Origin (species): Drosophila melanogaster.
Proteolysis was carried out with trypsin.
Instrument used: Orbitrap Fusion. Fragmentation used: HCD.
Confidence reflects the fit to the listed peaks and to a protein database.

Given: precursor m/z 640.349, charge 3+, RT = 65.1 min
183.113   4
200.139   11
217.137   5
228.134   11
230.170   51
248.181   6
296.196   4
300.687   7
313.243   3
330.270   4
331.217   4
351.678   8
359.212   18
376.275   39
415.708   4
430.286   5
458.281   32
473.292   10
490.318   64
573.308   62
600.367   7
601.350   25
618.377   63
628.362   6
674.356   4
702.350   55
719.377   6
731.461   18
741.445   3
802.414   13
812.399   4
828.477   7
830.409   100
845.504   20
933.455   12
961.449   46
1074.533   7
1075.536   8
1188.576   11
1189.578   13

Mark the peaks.
376.275 -> y1, 490.318 -> y2, 618.377 -> y3, 731.461 -> y4, 845.504 -> y5, 359.212 -> b1, 458.281 -> b2, 573.308 -> b3, 702.350 -> b4, 830.409 -> b5, 961.449 -> b6, 1074.533 -> b7, 1188.576 -> b8, 473.292 -> y2-NH3, 600.367 -> y3-H2O, 601.350 -> y3-NH3, 828.477 -> y5-NH3, 812.399 -> b5-H2O, 331.217 -> a1, 430.286 -> a2, 674.356 -> a4, 802.414 -> a5, 933.455 -> a6, 200.139 -> int LN-CO, 228.134 -> int LN, 230.170 -> tag ion, 1075.536 -> b7 isotope, 1189.578 -> b8 isotope

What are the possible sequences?
[TMT6plex]-EVDEQMLNIQNK[TMT6plex], 99%

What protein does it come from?
Tubulin beta-1 chain (betaTub56D, Q24560), residues 325 to 336; the same sequence is also encoded elsewhere (other genes: 2).

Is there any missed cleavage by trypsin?
There are none.

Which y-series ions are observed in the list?
y1, y2, y3, y4 and y5.